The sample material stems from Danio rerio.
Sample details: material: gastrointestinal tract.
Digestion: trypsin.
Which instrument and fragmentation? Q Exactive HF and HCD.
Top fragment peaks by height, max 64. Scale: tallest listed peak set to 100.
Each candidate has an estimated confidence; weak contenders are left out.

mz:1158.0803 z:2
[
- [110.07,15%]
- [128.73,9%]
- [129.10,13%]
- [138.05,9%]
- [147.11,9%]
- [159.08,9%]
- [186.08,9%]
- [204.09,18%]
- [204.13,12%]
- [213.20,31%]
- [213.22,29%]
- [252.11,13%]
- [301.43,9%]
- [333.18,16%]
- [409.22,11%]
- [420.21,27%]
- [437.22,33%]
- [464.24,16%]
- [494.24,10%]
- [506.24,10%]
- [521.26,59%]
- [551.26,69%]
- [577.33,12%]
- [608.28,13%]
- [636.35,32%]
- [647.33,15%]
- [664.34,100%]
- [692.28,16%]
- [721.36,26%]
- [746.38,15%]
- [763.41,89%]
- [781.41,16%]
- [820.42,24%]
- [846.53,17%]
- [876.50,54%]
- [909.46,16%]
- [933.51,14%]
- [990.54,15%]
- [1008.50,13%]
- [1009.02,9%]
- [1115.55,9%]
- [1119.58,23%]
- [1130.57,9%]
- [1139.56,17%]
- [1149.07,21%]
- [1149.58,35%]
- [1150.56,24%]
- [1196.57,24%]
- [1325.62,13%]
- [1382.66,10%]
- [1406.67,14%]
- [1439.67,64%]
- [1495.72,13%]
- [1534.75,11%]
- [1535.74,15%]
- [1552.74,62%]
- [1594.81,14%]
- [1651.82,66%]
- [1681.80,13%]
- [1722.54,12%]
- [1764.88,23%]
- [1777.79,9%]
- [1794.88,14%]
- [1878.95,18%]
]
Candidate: LGEHNIVINEGTEQFITSE(+57.02)K (75%)
Marked peaks:
mz,ion
110.07,imm. H
129.10,y1-H2O
147.11,y1
159.08,internal-GT
252.11,internal-HN
333.18,y2
409.22,a4
420.21,y3
437.22,b4
494.24,internal-EHNI
521.26,y4
551.26,b5
636.35,a6
664.34,b6
746.38,b7-NH3
763.41,b7
781.41,y6
876.50,b8
909.46,y7
990.54,b9
1008.50,y17 2+
1119.58,b10
1139.56,y9
1149.07,precursor-H2O 2+
1149.58,precursor-NH3 2+
1196.57,y10
1325.62,y11
1406.67,b13
1439.67,y12
1534.75,b14
1535.74,y13-NH3
1552.74,y13
1651.82,y14
1681.80,b15
1764.88,y15
1794.88,b16
1878.95,y16